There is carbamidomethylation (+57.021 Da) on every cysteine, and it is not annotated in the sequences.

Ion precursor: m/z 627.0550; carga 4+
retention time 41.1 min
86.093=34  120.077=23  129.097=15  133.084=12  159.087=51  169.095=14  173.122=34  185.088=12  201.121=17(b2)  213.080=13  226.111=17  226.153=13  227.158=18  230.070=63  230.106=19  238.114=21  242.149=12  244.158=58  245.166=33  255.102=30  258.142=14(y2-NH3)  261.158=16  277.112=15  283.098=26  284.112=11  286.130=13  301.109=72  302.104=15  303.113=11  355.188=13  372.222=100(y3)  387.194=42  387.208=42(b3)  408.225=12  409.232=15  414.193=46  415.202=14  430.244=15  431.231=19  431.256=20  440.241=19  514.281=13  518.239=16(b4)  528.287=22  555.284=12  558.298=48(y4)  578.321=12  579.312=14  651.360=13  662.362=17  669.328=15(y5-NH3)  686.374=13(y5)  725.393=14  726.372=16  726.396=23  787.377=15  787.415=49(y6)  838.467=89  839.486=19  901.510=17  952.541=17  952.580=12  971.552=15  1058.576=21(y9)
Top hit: SLWMFEEQIDPASALTQWPQK
Est. probability: 90%
Not ruled out: -
Modified residues: none | Molecular formula: C115H169N27O34S | Monoisotopic mass: 2504.2046 Da | Precursor error: -5.5 ppm | Intensity explained: 21% | Bonds covered: 8 of 20 | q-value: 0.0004 | Source protein: 4Fe-4S binding protein (HG562_05380, A0AAE7TRJ9) | Protein positions: 104-124 | Organism: Helicobacter pylori | Neutral mass: 2504.191 Da | Order not shown by the fragments: S1-L2, F5-A12, S13-L15, P19-K21

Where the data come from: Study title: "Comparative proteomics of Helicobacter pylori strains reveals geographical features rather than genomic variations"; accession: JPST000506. Sample conditions: organism: Helicobacter pylori. Enzyme used for proteolysis: trypsin.